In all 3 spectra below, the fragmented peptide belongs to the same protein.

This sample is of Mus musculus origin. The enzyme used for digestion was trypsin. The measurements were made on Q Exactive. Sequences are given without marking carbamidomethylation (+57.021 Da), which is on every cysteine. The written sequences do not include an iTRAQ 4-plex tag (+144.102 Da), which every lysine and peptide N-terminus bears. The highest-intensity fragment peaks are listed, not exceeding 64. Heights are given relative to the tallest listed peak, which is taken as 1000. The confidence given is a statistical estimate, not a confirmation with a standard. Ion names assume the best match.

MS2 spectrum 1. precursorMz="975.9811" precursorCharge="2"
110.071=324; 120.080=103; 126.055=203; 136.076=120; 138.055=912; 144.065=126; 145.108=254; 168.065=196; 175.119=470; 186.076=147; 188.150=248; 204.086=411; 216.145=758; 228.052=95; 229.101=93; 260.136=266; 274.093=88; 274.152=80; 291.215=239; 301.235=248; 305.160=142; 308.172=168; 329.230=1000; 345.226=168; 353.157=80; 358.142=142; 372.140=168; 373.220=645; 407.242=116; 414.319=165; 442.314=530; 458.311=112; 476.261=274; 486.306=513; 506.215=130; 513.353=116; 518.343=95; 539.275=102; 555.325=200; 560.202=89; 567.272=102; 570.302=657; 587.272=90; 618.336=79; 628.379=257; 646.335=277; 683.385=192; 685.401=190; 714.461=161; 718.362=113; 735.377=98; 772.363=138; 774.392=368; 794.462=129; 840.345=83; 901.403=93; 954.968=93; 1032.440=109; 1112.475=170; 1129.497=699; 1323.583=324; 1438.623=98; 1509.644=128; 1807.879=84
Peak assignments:
* 175.119 = y1 +R
* 570.302 = y4 +TFF
* 772.363 = y6 +SD
* 901.403 = y7 +E
* 1032.440 = y8 +M
* 1129.497 = y9 +P
* 1323.583 = y11 +GH
* 1438.623 = y12 +D
* 1509.644 = y13 +A
* 216.145 = b1 +A
* 329.230 = b2 +I
* 442.314 = b3 +I
* 513.353 = b4 +A
* 628.379 = b5 +D
* 685.401 = b6 +G
* 305.160 = y2-17
* 1112.475 = y9-17
* 188.150 = a1
* 301.235 = a2
* 414.319 = a3
* 229.101 = PM internal
* 358.142 = PME internal
* 560.202 = PMESD internal
* 110.071 = immonium H
* 120.080 = immonium F
* 145.108 = cleaved tag
Best match: AIIADGHPMESDTFFR (confidence 99%)

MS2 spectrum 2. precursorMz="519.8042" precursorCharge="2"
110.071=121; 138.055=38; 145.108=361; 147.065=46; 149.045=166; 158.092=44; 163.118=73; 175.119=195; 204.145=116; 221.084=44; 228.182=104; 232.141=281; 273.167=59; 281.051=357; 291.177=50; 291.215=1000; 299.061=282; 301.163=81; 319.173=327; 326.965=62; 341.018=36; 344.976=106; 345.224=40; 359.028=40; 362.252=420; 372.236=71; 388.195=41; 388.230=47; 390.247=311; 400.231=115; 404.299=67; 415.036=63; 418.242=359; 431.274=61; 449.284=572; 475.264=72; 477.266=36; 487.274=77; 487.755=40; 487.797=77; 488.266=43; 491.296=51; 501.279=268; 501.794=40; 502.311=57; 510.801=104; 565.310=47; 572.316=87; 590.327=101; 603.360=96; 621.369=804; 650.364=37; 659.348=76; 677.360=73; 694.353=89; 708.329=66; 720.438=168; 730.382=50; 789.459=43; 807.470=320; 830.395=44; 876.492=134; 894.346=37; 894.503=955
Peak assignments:
* 291.215 = y1 +K
* 362.252 = y2 +A
* 449.284 = y3 +S
* 621.369 = y5 +TA
* 720.438 = y6 +V
* 807.470 = y7 +S
* 232.141 = b1 +S
* 319.173 = b2 +S
* 418.242 = b3 +V
* 590.327 = b5 +TA
* 677.360 = b6 +S
* 345.224 = y2-17
* 431.274 = y3-18
* 502.311 = y4-18
* 603.360 = y5-18
* 789.459 = y7-18
* 301.163 = b2-18
* 400.231 = b3-18
* 501.279 = b4-18
* 572.316 = b5-18
* 659.348 = b6-18
* 730.382 = b7-18
* 204.145 = a1
* 291.177 = a2
* 390.247 = a3
* 510.801 = precursor-18^2
* 145.108 = cleaved tag
Best match: SSVTASAK (confidence 99%)

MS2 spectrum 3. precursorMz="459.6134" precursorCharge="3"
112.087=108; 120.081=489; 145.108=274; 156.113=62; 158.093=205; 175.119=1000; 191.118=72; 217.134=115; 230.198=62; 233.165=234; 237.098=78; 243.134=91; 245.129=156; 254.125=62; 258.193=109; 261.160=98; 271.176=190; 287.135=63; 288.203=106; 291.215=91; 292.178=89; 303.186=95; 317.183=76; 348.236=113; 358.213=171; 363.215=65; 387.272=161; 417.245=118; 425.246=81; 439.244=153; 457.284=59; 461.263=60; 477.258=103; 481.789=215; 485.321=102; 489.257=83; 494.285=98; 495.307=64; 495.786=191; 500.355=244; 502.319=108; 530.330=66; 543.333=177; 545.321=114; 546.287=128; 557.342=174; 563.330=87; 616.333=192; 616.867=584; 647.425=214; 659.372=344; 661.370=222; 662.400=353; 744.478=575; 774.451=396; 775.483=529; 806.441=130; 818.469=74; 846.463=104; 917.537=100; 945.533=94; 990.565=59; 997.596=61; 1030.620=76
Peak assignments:
* 175.119 = y1 +R
* 288.203 = y2 +L
* 387.272 = y3 +V
* 500.355 = y4 +L
* 647.425 = y5 +F
* 744.478 = y6 +P
* 543.333 = y9^2 +ANR
* 292.178 = b1 +F
* 363.215 = b2 +A
* 477.258 = b3 +N
* 317.183 = b4^2 +R
* 439.244 = b6^2 +PF
* 990.565 = b7 +L
* 495.786 = b7^2
* 545.321 = b8^2 +V
* 158.093 = y1-17
* 271.176 = y2-17
* 997.596 = y8-17
* 616.333 = b4-17
* 217.134 = PF-28 internal
* 233.165 = FL-28 internal
* 245.129 = PF internal
* 261.160 = FL internal
* 358.213 = PFL internal
* 457.284 = PFLV internal
* 112.087 = immonium R-17
* 120.081 = immonium F
* 145.108 = cleaved tag
Best match: FANRPFLVLR (confidence 99%)

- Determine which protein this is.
  Fascin-3 (Fscn3, Q9QXW4).

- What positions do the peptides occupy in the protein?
  SSVTASAK (35-42), AIIADGHPMESDTFFR (325-340), FANRPFLVLR (383-392).

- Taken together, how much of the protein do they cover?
  Coverage = 34/498 residues = 7%.